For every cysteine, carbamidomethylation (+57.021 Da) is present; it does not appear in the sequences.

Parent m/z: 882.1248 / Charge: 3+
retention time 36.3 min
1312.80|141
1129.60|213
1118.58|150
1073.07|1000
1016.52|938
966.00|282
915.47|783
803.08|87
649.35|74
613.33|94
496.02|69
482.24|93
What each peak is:
915.47  y16^2
966.00  y17^2
1016.52  y18^2
1073.07  y19^2
1129.60  y20^2
Sequence: SDPSLLTTPSLSFFRDYLESLGAK (confidence 60%)
Measured neutral mass: 2643.353 Da

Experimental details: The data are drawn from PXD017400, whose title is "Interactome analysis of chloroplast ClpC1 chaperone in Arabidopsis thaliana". The sample was obtained from Arabidopsis thaliana. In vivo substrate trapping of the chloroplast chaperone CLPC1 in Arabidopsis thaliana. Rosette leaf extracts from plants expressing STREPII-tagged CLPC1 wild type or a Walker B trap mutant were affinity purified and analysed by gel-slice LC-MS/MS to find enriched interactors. Sample conditions: material: rosette leaf, StrepTactin affinity eluate. Enzyme used for proteolysis: trypsin. Instrument | Q Exactive.